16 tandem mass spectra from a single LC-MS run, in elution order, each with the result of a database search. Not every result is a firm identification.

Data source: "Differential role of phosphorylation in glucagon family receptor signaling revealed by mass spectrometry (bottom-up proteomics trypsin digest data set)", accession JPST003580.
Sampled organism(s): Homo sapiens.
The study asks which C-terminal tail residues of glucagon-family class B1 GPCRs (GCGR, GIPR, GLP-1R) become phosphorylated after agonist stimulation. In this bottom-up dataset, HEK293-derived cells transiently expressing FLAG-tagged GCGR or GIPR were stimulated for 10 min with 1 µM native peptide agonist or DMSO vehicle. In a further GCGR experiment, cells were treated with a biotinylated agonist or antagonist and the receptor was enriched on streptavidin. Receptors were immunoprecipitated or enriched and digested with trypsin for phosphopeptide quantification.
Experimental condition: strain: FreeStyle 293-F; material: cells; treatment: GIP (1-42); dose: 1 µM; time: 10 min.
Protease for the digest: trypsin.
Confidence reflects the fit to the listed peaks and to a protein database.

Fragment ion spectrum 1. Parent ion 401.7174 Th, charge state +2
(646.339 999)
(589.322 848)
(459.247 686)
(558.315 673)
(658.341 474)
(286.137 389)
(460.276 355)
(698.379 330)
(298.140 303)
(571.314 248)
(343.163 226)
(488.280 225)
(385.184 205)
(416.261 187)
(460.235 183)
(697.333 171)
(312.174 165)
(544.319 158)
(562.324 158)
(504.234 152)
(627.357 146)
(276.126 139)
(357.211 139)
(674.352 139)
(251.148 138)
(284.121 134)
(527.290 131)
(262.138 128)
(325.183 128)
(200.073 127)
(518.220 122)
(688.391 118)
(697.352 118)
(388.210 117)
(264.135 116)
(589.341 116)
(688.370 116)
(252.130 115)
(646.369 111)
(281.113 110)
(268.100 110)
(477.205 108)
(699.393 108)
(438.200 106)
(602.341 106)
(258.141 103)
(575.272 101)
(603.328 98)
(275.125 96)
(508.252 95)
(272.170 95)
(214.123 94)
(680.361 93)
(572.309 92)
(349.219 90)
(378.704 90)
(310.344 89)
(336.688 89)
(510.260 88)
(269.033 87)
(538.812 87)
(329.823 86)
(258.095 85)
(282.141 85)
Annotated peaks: no ion series assigned
ID: unidentified

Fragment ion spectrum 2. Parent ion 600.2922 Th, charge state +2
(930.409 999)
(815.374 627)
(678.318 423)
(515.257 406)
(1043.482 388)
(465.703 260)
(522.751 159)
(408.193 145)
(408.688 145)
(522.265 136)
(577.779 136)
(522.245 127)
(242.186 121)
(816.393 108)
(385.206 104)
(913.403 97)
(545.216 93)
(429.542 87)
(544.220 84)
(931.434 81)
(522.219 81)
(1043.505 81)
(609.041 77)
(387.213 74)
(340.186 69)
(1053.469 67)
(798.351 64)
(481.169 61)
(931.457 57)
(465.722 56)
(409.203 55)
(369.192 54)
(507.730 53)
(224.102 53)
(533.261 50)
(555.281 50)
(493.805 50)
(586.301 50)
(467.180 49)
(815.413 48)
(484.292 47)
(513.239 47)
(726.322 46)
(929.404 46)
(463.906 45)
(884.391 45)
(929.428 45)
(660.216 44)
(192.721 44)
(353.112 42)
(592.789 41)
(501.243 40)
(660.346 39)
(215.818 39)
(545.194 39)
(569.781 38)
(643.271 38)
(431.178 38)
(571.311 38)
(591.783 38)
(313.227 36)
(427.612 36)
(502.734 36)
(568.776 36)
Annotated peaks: no ion series assigned
ID: no reliable match

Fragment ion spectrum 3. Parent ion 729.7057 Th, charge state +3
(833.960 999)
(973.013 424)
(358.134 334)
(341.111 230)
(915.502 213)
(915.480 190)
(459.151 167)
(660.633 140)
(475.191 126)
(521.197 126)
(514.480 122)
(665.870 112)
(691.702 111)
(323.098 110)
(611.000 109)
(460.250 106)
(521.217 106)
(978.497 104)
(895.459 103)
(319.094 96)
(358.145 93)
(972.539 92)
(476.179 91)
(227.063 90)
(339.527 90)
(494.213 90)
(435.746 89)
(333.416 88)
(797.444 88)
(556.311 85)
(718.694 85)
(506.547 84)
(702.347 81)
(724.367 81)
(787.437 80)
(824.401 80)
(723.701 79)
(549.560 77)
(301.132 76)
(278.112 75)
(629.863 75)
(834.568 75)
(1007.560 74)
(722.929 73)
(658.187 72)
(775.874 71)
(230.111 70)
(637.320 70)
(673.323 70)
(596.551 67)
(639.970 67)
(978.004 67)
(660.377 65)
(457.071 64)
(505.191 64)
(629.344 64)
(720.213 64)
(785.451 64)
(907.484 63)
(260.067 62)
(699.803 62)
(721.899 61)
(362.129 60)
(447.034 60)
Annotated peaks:
* 629.344 = y10++
* 833.960 = y15++
* 915.502 = y16++
* 358.134 = b3
* 521.197 = b4
* 227.063 = b2-NH3
* 341.111 = b3-NH3
* 723.701 = prec-H2O+++
ID: DQNYPGAIAIH(cam)HPNVAEKR [very low, 10%] / DQNYPGAIAIHH(cam)PNVAEKR [very low, 10%] / DQNYPGAIAIHHPNVAE(cam)KR [very low, 10%]
The fragments leave the site open.

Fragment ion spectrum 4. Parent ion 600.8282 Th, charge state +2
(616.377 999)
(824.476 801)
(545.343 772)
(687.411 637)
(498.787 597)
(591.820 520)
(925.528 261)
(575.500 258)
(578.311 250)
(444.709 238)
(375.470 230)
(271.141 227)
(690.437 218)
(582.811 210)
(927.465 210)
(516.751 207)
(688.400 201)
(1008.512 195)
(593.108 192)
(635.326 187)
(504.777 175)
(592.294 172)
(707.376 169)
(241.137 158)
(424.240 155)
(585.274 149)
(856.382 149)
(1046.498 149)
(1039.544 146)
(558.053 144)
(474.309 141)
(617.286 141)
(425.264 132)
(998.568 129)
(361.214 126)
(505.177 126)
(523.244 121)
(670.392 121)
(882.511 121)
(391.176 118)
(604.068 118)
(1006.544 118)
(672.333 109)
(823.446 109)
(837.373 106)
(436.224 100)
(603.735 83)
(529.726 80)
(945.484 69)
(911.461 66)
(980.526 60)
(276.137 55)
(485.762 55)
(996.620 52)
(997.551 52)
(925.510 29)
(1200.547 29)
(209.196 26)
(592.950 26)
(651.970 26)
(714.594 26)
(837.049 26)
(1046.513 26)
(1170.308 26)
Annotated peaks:
* 361.214 = y3
* 474.309 = y4
* 545.343 = y5
* 616.377 = y6
* 687.411 = y7
* 824.476 = y8
* 925.528 = y9
* 498.787 = y10++
* 276.137 = b2
* 585.274 = b5
* 927.465 = b9
* 670.392 = y7-NH3
* 1008.512 = b10-H2O
* 504.777 = b10-H2O++
* 591.820 = prec-H2O++
ID: (cam)-FATHAAALSVR [high, 85%]
Mods: carbamidomethylation on the N-terminus | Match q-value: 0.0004 | Protein match: Splicing factor, proline- and glutamine-rich (SFPQ, P23246) | Order not shown by the fragments: V10-R11

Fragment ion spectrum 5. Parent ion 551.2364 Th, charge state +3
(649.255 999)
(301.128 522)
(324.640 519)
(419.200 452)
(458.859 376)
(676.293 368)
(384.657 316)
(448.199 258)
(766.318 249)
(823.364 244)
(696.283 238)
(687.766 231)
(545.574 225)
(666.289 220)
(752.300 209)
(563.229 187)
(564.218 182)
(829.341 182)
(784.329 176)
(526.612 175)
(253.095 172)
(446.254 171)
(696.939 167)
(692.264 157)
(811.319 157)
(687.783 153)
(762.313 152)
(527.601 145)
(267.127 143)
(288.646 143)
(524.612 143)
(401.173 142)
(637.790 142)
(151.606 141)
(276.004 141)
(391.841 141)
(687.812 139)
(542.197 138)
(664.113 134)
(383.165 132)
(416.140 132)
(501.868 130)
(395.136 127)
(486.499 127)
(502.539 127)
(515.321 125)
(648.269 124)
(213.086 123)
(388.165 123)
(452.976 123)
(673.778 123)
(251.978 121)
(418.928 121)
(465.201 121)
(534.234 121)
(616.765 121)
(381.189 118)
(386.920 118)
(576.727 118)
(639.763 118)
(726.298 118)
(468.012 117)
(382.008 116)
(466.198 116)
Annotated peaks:
* 676.293 = y5
* 823.364 = y6
* 666.289 = b5
* 829.341 = b6
* 696.283 = b10++
* 419.200 = b3-NH3
* 534.234 = b4-NH3
* 267.127 = b4-H2O++
* 648.269 = b5-H2O
* 649.255 = b5-NH3
* 324.640 = b5-H2O++
* 687.766 = b10-NH3++
* 752.300 = b11-NH3++
* 545.574 = prec-NH3+++
* 448.199 = internal-FYH
ID: (cam)-QLHDDYFYHDEL [very low, 20%] / QLH(cam)DDYFYHDEL [very low, 15%]
The fragments leave the site open.

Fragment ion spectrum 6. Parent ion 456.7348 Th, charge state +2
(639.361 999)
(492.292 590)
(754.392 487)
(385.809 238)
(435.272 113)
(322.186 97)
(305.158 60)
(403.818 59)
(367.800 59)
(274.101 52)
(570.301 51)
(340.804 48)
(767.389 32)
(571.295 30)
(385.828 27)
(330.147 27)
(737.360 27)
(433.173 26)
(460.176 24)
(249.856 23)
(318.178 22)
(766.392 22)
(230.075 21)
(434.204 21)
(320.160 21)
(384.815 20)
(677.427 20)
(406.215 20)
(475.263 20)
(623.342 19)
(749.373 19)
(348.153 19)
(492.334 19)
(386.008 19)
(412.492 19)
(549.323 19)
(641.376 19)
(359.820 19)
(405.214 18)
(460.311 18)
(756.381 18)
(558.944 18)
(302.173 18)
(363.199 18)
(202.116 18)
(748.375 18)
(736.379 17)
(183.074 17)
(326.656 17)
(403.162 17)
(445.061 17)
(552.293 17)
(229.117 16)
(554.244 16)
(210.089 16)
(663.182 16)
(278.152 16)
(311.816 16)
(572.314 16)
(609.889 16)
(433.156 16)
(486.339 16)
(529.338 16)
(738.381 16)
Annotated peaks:
* 322.186 = y2
* 435.272 = y3
* 492.292 = y4
* 639.361 = y5
* 754.392 = y6
* 274.101 = b2
* 305.158 = y2-NH3
* 475.263 = y4-NH3
* 736.379 = y6-H2O
* 737.360 = y6-NH3
* 403.162 = b3-H2O
* 460.176 = b4-H2O
ID: (cam)-TDFGIFR [moderate, 75%]

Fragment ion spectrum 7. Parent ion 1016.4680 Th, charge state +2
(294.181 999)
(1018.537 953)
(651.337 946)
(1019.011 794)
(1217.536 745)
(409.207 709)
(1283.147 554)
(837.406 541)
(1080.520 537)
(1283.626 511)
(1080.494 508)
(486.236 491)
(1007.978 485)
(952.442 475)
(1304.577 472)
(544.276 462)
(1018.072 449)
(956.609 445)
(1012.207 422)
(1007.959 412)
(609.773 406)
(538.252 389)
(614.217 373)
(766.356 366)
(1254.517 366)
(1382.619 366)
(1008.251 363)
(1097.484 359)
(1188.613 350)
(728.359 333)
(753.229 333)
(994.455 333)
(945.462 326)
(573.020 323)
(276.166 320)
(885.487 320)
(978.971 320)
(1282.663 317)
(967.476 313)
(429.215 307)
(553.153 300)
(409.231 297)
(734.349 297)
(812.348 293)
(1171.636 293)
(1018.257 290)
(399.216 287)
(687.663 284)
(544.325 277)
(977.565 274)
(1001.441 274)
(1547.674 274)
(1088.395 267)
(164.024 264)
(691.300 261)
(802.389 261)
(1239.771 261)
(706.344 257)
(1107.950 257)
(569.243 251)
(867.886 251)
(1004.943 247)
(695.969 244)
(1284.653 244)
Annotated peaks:
* 294.181 = y2
* 409.207 = y3
* 538.252 = y4
* 651.337 = y5
* 766.356 = y6
* 837.406 = y7
* 1080.494 = y9
* 1217.536 = y10
* 1304.577 = y11
* 486.236 = b3
* 728.359 = b5
* 952.442 = b7
* 1080.520 = b8
* 691.300 = b11++
* 1007.959 = prec-NH3++
* 429.215 = internal-EWL
ID: (cam)-IEWLESHQDADIEDFK [low, 60%] / IE(cam)WLESHQDADIEDFK [very low, 5%]
The fragments leave the site open.

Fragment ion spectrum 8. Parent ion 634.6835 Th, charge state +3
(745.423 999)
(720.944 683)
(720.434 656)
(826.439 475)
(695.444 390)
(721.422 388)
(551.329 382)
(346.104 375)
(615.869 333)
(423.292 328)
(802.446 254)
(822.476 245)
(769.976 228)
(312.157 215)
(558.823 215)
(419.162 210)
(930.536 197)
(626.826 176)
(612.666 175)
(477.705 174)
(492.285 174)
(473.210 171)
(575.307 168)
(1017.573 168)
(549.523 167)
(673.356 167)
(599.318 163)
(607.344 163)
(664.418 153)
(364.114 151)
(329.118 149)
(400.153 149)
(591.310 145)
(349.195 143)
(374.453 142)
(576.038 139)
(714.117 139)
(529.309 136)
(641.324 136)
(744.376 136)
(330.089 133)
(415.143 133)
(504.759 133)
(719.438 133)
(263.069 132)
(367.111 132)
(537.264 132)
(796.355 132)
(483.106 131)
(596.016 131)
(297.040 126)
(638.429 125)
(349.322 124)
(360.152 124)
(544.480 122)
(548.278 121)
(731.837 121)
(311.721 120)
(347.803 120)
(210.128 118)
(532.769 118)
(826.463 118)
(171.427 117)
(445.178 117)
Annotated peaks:
* 745.423 = y7
* 930.536 = y8
* 1017.573 = y9
* 558.823 = y10++
* 720.434 = y13++
* 769.976 = y14++
* 263.069 = b2
* 364.114 = b3
* 346.104 = b3-H2O
* 445.178 = b4-H2O
* 599.318 = internal-PPVFTG
* 695.444 = internal-PILVSK(cam)
ID: DM(ox)TVPILVSK(cam)PPVFTGK [moderate, 70%]

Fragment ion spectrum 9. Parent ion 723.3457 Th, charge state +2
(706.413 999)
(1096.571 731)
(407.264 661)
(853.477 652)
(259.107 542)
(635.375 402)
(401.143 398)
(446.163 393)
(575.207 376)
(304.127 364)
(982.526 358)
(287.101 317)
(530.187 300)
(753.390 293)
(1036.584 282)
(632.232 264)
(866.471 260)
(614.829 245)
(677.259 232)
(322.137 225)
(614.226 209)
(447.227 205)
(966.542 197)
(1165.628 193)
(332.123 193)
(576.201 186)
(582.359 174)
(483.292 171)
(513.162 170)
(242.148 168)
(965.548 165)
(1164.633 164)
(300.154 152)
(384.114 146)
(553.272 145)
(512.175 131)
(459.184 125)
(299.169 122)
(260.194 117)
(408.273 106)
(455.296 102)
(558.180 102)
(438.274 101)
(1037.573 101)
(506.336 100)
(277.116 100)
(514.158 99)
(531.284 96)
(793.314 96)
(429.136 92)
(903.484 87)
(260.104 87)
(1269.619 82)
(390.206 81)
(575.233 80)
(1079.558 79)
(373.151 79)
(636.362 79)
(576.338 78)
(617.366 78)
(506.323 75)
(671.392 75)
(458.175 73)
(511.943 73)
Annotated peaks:
* 260.194 = y2
* 407.264 = y3
* 506.336 = y4
* 635.375 = y5
* 706.413 = y6
* 853.477 = y7
* 982.526 = y8
* 1096.571 = y9
* 617.366 = y5-H2O
* 1079.558 = y9-NH3
* 332.123 = b2-H2O
* 446.163 = b3-H2O
* 575.207 = b4-H2O
* 576.201 = b4-NH3
* 793.314 = b6-H2O
* 322.137 = a2
* 259.107 = internal-EF-H2O
* 277.116 = internal-EF
* 300.154 = internal-AEV
* 447.227 = internal-FAEV
ID: E(cam)YNEFAEVFLK [low, 40%] / (cam)-EYNEFAEVFLK [very low, 10%]
The fragments leave the site open.

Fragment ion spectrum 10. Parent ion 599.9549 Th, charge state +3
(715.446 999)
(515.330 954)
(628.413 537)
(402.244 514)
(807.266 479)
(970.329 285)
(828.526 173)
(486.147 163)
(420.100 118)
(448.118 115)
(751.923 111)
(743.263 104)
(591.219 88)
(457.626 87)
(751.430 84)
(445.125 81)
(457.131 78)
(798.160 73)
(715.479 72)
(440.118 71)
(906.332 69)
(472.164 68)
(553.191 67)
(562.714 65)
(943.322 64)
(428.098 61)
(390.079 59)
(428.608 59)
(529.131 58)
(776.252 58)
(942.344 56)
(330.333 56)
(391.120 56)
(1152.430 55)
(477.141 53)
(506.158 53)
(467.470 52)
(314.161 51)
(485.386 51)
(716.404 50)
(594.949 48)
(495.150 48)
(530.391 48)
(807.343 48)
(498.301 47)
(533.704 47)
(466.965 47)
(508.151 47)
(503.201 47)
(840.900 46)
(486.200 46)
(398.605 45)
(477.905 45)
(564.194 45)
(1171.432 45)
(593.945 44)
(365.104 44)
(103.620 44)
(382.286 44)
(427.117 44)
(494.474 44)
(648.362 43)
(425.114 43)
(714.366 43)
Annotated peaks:
* 402.244 = y3
* 515.330 = y4
* 628.413 = y5
* 715.446 = y6
* 828.526 = y7
* 807.266 = b6
* 970.329 = b7
* 498.301 = y4-NH3
* 743.263 = b6-CH4SO
* 906.332 = b7-CH4SO
* 1152.430 = b9-H2O
* 593.945 = prec-H2O+++
* 506.158 = internal-C(cam)TED
ID: (cam)-M(ox)PC(cam)TEDYLSLILNR [very low, 30%]

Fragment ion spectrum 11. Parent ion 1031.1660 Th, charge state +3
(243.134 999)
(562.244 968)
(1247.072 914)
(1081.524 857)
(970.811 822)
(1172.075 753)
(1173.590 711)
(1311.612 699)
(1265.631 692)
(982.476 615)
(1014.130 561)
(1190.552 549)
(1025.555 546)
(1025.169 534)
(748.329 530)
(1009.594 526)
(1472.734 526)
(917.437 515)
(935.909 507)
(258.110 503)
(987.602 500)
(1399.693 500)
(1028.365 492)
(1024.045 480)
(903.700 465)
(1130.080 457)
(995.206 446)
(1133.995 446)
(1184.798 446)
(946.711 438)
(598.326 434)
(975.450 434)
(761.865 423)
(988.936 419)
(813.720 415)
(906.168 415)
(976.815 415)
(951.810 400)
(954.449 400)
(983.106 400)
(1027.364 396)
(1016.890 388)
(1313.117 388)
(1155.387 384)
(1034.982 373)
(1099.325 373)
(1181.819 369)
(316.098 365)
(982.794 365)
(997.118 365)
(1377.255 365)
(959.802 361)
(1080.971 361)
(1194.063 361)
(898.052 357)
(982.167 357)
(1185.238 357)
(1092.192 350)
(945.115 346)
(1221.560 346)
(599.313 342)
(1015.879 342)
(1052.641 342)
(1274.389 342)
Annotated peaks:
* 562.244 = y5
* 748.329 = y6
* 1133.995 = y19++
* 1190.552 = y20++
* 1247.072 = y21++
* 243.134 = b2
* 598.326 = b5
* 1172.075 = b20++
* 1472.734 = b25++
* 258.110 = y2-H2O
* 1399.693 = b24-NH3++
* 1025.169 = prec-NH3+++
ID: EIVQQLIDEYHAATRPDYISWGTQEQ via the M+1 peak [moderate, 70%] / EIVQQ(deam)LIDEYHAATRPDYISWGTQEQ [very low, 10%]
A deamidated peptide is hard to tell from a heavier isotope of the unmodified one.

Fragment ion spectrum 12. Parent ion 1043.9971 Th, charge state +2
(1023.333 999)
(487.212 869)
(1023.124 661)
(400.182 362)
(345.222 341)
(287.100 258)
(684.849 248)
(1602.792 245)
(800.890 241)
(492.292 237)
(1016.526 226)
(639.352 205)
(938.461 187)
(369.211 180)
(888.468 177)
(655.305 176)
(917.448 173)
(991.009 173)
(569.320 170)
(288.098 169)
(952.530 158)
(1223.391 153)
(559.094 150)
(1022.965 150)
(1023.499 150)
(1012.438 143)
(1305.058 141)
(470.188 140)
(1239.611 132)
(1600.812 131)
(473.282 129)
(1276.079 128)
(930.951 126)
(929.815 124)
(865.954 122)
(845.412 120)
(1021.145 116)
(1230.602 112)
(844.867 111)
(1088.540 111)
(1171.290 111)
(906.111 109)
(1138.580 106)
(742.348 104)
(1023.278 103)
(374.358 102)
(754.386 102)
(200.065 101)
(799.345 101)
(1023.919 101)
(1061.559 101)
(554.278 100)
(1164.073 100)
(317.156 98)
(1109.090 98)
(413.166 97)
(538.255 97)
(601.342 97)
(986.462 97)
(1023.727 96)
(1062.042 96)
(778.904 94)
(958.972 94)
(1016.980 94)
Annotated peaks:
* 345.222 = y3
* 492.292 = y4
* 639.352 = y5
* 754.386 = y6
* 917.448 = y7
* 1016.526 = y8
* 800.890 = y15++
* 287.100 = b2
* 400.182 = b3
* 487.212 = b4
* 655.305 = b6
* 742.348 = b7
* 470.188 = b4-NH3
* 369.211 = internal-LSPA
ID: (cam)-NDLSPASSGNAVYDFFIGR [moderate, 75%]

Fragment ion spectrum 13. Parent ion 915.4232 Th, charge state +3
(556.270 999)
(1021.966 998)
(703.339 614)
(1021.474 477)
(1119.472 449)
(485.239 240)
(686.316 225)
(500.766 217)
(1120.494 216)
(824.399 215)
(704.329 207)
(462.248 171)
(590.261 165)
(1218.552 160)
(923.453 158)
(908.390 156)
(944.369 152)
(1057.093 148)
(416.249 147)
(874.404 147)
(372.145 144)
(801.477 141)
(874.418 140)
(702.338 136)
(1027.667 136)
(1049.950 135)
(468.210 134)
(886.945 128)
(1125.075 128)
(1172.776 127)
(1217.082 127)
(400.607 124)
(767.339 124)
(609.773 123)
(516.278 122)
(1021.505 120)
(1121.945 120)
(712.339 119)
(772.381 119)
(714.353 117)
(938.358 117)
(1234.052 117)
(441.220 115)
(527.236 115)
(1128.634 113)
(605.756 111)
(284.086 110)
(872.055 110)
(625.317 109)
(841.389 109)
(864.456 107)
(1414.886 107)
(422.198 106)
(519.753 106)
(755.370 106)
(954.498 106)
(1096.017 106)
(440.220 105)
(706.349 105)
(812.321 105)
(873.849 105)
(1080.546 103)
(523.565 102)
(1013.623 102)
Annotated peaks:
* 462.248 = y3
* 625.317 = y4
* 712.339 = y5
* 841.389 = y6
* 1119.472 = y8
* 1218.552 = y9
* 609.773 = y9++
* 1021.474 = y16++
* 372.145 = b3
* 485.239 = b4
* 556.270 = b5
* 703.339 = b6
* 468.210 = b4-NH3
* 686.316 = b6-NH3
* 1080.546 = b10-NH3
ID: (cam)-GQELAFPLSPDWQVDYESYTWR [low, 40%]

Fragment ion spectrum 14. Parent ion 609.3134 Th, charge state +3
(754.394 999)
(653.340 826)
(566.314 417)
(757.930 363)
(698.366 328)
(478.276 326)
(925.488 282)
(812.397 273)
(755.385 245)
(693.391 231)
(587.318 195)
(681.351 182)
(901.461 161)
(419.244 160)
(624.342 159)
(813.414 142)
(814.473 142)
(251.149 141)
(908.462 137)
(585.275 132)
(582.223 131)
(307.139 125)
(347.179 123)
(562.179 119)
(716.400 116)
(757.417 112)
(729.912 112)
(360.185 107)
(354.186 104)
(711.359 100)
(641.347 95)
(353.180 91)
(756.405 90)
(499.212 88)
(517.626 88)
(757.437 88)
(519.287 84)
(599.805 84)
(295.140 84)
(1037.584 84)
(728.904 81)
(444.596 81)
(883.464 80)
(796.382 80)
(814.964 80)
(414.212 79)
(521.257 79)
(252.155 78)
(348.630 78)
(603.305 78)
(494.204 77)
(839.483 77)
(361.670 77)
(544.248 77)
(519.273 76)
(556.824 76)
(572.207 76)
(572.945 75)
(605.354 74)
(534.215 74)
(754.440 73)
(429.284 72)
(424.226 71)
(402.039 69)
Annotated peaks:
* 419.244 = y3
* 566.314 = y4
* 653.340 = y5
* 754.394 = y6
* 901.461 = y7
* 585.275 = b4
* 698.366 = b5
* 812.397 = b6
* 925.488 = b7
* 883.464 = y7-H2O
* 681.351 = y11-NH3++
* 908.462 = b7-NH3
* 307.139 = a2
* 603.305 = prec-H2O+++
* 251.149 = internal-IH
* 414.212 = internal-YIH
* 478.276 = internal-IHIN
ID: (cam)-NYIHINLFTSFMLR [low, 50%] / NYIH(cam)INLFTSFMLR [very low, 25%]
The fragments leave the site open.

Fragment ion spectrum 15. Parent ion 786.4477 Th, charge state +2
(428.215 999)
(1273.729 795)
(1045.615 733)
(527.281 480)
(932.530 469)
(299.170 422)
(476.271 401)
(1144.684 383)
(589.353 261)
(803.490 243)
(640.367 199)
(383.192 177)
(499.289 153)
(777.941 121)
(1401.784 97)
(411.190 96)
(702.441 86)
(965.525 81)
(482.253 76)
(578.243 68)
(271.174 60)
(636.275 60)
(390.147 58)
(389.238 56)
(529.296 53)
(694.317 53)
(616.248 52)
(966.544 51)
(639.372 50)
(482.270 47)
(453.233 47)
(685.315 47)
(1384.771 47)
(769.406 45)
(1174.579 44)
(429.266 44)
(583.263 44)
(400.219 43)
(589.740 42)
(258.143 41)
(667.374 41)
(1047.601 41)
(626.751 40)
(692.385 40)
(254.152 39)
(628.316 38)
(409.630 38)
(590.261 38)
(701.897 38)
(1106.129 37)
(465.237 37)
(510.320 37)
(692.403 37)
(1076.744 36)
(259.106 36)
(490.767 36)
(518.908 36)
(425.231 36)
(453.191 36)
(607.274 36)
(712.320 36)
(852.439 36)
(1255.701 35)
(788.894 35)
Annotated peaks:
* 389.238 = y3
* 476.271 = y4
* 589.353 = y5
* 702.441 = y6
* 803.490 = y7
* 932.530 = y8
* 1045.615 = y9
* 1144.684 = y10
* 1273.729 = y11
* 1401.784 = y12
* 299.170 = b2
* 428.215 = b3
* 527.281 = b4
* 640.367 = b5
* 769.406 = b6
* 258.143 = y2-H2O
* 692.385 = y12-H2O++
* 411.190 = b3-NH3
* 852.439 = b7-H2O
* 965.525 = b8-H2O
* 271.174 = a2
* 400.219 = a3
* 499.289 = a4
* 777.941 = prec-NH3++
ID: (cam)-LQEVIETLLSLEK [high, 90%]
Mods: carbamidomethylation on the N-terminus | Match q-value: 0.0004 | Protein match: 26S proteasome non-ATPase regulatory subunit 12 (PSMD12, O00232) | Order not shown by the fragments: L11-K13

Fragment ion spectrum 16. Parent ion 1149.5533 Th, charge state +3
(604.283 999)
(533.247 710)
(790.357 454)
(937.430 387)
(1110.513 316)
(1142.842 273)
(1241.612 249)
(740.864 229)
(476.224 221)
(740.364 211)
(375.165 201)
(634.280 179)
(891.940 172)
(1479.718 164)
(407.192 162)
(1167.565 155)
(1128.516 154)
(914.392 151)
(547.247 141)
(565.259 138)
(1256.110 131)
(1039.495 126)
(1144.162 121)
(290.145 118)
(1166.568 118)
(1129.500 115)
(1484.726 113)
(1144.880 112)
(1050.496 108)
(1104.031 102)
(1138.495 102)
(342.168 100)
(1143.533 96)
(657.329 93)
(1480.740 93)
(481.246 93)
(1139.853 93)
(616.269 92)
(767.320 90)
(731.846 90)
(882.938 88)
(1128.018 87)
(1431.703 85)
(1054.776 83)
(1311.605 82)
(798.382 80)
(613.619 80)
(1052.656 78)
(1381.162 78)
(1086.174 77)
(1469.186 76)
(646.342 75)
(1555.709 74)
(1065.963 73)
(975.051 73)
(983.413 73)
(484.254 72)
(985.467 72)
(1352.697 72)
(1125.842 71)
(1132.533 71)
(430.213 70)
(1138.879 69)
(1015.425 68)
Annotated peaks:
* 290.145 = y2
* 476.224 = y3
* 533.247 = y4
* 604.283 = y5
* 790.357 = y6
* 937.430 = y7
* 1050.496 = y8
* 1311.605 = y10
* 1479.718 = y12
* 740.364 = y12++
* 565.259 = b5
* 767.320 = b7
* 914.392 = b8
* 1015.425 = b9
* 1128.516 = b10
* 1241.612 = b11
* 731.846 = y12-NH3++
* 375.165 = b3-H2O
* 547.247 = b5-H2O
* 634.280 = b6-H2O
* 1110.513 = b10-H2O
* 1143.533 = prec-H2O+++
* 740.864 = y12++ iso1
ID: (cam)-ATYATSDFTLLELNNAANPAFNLFWAGWDR [moderate, 70%]